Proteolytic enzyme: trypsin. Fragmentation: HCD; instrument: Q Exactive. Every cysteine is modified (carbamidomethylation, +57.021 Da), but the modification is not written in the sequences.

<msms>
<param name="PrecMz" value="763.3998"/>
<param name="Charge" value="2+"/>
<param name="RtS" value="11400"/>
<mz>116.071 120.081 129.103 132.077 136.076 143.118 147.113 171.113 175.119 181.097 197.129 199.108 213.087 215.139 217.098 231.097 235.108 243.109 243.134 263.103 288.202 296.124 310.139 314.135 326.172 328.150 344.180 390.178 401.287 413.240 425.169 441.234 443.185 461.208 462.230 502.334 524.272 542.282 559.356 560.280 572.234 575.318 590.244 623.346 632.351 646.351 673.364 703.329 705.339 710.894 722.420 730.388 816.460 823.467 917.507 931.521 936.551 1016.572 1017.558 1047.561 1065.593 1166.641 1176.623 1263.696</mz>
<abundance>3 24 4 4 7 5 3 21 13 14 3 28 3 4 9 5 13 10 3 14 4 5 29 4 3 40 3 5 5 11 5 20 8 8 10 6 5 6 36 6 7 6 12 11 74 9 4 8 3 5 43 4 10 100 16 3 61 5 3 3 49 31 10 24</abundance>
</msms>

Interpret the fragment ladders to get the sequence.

The precursor ion at m/z 763.3998 carries charge 2+, so its neutral mass is 1524.785 Da.

y series, reading in from the C-terminus, initial value water plus a proton (19.018):
y1 175.119: +156.101 = R
y2 288.202: +113.083 = L/I
y3 401.287: +113.085 = L/I
y4 502.334: +101.047 = T
y5 559.356: +57.022 = G
y6 722.420: +163.064 = Y
y7 823.467: +101.047 = T
y8 936.551: +113.084 = L/I
y9 1065.593: +129.042 = E
y10 1166.641: +101.048 = T
y11 1263.696: +97.055 = P
Difference between MH+ and the last y ion: 262.10 = possibly D + F, or M + M (order not shown)

b ladder as read from the N-terminus, with a proton (1.007) as the base:
b2 263.103: +262.096 = possibly D + F, or M + M (order not shown)
b? 590.244: +327.141 = a stretch of undetermined residues
b? 703.329: +113.085 = L/I

From these steps alone: [262.096 Da]PTELTYGTLLR. I and L are not distinguished.

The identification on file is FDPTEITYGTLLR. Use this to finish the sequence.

FD weighs 262.095, for the gap of 262.096.
Peptide mass: 1524.782 Da (calculated).

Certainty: 99%
Interpreted peaks: imm F at 120.081 | imm Y at 136.076 | internal PT-CO at 171.113 | y(1) at 175.119 | internal PT-H2O at 181.097 | internal IT-H2O at 197.129 | internal PT at 199.108 | internal DP at 213.087 | internal IT at 215.139 | internal TE at 231.097 | a(2) at 235.108 | internal EI at 243.134 | b(2) at 263.103 | y(2) at 288.202 | internal DPT-H2O at 296.124 | internal PTE-H2O at 310.139 | internal DPT at 314.135 | internal TEI-H2O at 326.172 | internal PTE at 328.150 | internal TEI at 344.180 | y(3) at 401.287 | internal PTEI at 441.234 | y(4) at 502.334 | internal PTEIT at 542.282 | y(5) at 559.356 | b(5)-H2O at 572.234 | b(5) at 590.244 | y(11)-H2O++ at 623.346 | y(11)++ at 632.351 | b(6) at 703.329 | y(6) at 722.420 | y(7) at 823.467 | y(8) at 936.551 | y(9) at 1065.593 | y(10) at 1166.641 | y(11) at 1263.696